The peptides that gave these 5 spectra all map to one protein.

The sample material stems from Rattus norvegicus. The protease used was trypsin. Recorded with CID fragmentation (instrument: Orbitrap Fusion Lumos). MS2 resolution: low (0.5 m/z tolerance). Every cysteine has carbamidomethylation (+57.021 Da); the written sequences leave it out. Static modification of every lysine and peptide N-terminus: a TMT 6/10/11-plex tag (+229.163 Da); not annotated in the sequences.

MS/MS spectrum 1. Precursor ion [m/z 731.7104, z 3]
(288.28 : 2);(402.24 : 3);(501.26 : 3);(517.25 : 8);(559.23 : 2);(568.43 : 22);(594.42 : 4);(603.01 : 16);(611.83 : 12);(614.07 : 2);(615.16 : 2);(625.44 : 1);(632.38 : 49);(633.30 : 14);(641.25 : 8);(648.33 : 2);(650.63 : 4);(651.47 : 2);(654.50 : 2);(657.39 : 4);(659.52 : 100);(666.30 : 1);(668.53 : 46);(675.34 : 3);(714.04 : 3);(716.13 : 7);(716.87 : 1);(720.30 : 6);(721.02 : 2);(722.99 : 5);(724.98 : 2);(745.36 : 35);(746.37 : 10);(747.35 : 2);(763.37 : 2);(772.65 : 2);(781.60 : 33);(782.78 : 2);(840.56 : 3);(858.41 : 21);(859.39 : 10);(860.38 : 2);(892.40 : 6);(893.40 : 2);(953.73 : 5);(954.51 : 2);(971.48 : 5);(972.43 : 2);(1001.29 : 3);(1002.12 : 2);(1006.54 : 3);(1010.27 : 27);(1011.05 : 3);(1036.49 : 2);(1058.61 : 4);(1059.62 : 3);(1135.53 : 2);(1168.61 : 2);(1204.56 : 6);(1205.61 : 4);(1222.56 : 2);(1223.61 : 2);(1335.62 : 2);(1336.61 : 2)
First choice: ATVFDENESLLLDDNIR [0.99]
Fragment matches: b3 = 501.26; y4 = 517.25; b8++ = 568.43; y10++ = 594.42; b9-H2O++ = 603.01; b9++ = 611.83; y5 = 632.38; y5 isotope = 633.30; b4 = 648.33; b10-H2O++ = 659.52; b10++ = 668.53; y6 = 745.36; y6 isotope = 746.37; b5 = 763.37; b12++ = 781.60; y7 = 858.41; y7 isotope = 859.39; b6 = 892.40; b6 isotope = 893.40; y8 = 971.48; y8 isotope = 972.43; b7 = 1006.54; b16++ = 1010.27; y9 = 1058.61; y9 isotope = 1059.62; b8 = 1135.53; b9-H2O = 1204.56; b9-H2O isotope = 1205.61; b9 = 1222.56; b9 isotope = 1223.61; b10 = 1335.62; b10 isotope = 1336.61

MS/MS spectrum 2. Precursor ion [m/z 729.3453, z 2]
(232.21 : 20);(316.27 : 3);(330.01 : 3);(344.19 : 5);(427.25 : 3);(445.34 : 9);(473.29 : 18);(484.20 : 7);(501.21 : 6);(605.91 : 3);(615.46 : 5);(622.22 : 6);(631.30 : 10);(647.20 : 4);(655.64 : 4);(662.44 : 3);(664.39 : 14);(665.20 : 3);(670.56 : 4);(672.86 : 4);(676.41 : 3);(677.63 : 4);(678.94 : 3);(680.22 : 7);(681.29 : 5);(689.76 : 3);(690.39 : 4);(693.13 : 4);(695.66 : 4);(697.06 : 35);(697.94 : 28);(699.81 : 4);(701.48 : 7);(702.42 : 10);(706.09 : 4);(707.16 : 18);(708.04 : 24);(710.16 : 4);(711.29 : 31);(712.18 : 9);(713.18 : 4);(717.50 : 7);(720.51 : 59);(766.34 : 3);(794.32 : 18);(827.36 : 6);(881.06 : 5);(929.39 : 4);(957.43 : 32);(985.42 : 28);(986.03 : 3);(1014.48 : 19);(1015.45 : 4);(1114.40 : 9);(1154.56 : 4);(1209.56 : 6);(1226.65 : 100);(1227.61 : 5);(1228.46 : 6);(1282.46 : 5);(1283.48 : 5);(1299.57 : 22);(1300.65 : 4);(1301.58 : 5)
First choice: NEGTYYGPDGR [0.99]
Fragment matches: y2 = 232.21; a1 = 316.27; b1 = 344.19; y4-NH3 = 427.25; a2 = 445.34; b2 = 473.29; y5 = 501.21; b4 = 631.30; y6-NH3 = 647.20; y6 = 664.39; y6 isotope = 665.20; precursor-H2O++ = 720.51; a5 = 766.34; b5 = 794.32; y7 = 827.36; b6 = 957.43; y9 = 985.42; b7 = 1014.48; b7 isotope = 1015.45; y10 = 1114.40; b9-NH3 = 1209.56; b9 = 1226.65; b9 isotope = 1227.61

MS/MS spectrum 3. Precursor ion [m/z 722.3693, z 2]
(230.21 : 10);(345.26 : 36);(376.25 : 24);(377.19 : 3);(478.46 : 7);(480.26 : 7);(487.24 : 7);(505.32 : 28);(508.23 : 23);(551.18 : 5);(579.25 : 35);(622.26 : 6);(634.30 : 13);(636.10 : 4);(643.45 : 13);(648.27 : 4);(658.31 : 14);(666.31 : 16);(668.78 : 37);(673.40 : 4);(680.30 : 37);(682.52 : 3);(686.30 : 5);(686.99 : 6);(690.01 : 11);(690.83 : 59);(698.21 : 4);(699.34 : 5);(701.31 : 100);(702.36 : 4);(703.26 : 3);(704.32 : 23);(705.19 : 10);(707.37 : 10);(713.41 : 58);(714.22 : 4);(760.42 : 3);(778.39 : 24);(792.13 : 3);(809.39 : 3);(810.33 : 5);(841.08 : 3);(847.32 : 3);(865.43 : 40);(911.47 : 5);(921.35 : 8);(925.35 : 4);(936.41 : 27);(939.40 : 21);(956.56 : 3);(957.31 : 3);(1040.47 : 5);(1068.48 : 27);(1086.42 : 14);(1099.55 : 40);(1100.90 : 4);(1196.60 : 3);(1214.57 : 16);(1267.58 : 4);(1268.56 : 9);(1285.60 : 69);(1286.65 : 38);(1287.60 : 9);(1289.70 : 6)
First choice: DYASGSEEK [0.99]
Fragment matches: b1 = 345.26; y1 = 376.25; y1 isotope = 377.19; a2 = 480.26; y2-H2O = 487.24; y2 = 505.32; b2 = 508.23; b3 = 579.25; y3 = 634.30; b4-H2O = 648.27; b4 = 666.31; y4-NH3 = 704.32; y4-NH3 isotope = 705.19; precursor-H2O++ = 713.41; y5-H2O = 760.42; y5 = 778.39; b6 = 810.33; y6-H2O = 847.32; y6 = 865.43; a7 = 911.47; b7-H2O = 921.35; y7 = 936.41; b7 = 939.40; a8 = 1040.47; b8 = 1068.48; y8 = 1099.55

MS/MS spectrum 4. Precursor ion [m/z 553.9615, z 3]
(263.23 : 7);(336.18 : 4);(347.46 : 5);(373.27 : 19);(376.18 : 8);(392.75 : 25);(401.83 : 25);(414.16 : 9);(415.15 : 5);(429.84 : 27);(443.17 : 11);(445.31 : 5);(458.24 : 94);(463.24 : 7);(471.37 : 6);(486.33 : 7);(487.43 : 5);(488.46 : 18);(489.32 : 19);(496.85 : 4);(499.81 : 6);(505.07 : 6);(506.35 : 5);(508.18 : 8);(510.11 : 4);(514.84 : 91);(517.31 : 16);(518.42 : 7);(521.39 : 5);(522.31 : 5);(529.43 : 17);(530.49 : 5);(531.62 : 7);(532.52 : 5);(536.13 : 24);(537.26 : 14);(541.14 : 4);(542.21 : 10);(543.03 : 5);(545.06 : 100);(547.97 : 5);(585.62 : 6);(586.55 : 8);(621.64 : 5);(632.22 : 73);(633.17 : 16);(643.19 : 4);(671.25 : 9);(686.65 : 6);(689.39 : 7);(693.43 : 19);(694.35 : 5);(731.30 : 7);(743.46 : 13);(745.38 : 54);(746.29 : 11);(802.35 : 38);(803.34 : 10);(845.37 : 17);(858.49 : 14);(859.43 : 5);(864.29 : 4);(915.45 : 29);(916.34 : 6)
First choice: ENESLLLDDNIR [0.99]
Fragment matches: y6++ = 373.27; b5++ = 401.83; y7++ = 429.84; a2 = 445.31; b6++ = 458.24; y8++ = 486.33; b7++ = 514.84; y4 = 517.31; y4 isotope = 518.42; y5 = 632.22; y5 isotope = 633.17; b4-H2O = 671.25; b4 = 689.39; b11++ = 743.46; y6 = 745.38; y6 isotope = 746.29; b5 = 802.35; b5 isotope = 803.34; y7 = 858.49; y7 isotope = 859.43; b6 = 915.45; b6 isotope = 916.34

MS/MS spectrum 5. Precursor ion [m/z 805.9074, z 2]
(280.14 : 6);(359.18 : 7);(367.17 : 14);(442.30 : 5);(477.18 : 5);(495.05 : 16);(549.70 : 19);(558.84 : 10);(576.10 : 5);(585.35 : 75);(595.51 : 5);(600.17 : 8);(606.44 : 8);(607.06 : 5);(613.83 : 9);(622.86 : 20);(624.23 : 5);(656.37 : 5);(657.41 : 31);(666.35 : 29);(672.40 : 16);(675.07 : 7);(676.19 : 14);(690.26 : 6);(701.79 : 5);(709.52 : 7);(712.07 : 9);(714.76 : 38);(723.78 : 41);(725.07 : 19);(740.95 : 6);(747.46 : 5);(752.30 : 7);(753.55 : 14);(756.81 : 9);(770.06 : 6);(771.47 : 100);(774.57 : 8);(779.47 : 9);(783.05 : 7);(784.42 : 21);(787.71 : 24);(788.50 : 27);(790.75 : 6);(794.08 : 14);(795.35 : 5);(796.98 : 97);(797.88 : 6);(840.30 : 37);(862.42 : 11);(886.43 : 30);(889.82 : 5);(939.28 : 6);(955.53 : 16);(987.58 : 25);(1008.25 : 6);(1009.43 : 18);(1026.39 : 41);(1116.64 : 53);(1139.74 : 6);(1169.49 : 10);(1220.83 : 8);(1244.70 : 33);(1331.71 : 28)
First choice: ELISVDTEQSNF [0.99]
Fragment matches: y2 = 280.14; b1 = 359.18; y3 = 367.17; y4-H2O = 477.18; b3 = 585.35; y5 = 624.23; b4 = 672.40; b5-H2O = 753.55; b5 = 771.47; precursor-H2O++ = 796.98; y7 = 840.30; b6 = 886.43; y8 = 939.28; b7 = 987.58; y9-NH3 = 1009.43; y9 = 1026.39; b8 = 1116.64; b9 = 1244.70; b10 = 1331.71

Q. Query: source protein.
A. Ceruloplasmin (Cp, P13635).

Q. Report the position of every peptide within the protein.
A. DYASGSEEK (34-42), ELISVDTEQSNF (43-54), NEGTYYGPDGR (485-495), ATVFDENESLLLDDNIR (576-592), ENESLLLDDNIR (581-592).

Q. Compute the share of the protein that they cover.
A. The protein has 1059 residues and they cover 49 of them (5%).